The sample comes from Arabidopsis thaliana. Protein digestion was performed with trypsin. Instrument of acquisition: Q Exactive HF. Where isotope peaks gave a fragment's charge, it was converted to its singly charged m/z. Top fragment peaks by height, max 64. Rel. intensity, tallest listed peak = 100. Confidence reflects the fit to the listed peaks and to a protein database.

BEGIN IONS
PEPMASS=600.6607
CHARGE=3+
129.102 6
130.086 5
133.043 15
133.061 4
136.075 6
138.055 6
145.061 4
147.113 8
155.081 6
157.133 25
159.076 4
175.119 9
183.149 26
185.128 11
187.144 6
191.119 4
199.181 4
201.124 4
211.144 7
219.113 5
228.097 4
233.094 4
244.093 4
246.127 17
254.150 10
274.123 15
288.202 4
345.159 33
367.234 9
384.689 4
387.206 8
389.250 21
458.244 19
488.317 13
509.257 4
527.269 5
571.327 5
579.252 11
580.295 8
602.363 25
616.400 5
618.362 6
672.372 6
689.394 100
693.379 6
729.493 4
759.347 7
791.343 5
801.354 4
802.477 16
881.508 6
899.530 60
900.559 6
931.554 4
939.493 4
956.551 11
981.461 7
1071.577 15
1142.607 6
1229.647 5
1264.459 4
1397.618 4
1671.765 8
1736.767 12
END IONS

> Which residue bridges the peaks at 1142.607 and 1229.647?
The residue matching the gap of 87.040 is serine (S), residue mass 87.032.

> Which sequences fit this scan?
AIC[Carbamidomethyl]ILSAN[Deamidated]GPISNVTLR (99%)

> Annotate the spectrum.
* 689.394 = y6
* 899.530 = y8
* 345.159 = b3
* 183.149 = int PI-CO
* 157.133 = a2
* 602.363 = y5
* 389.250 = y3
* 458.244 = b4
* 246.127 = int IC[Carbamidomethyl]-CO
* 802.477 = y7
* 1071.577 = y10
* 274.123 = int IC[Carbamidomethyl]
* 133.043 = Imm-C(cam)
* 488.317 = y4
* 185.128 = b2
* 956.551 = y9
* 175.119 = y1
* 387.206 = int IC[Carbamidomethyl]I
* 211.144 = int PI
* 1142.607 = y11
* 672.372 = y6-NH3
* 155.081 = int GP
* 571.327 = b5
* 1229.647 = y12
* 288.202 = y2
* 201.124 = int LS
* 159.076 = int SA
* 244.093 = int AN[Deamidated]G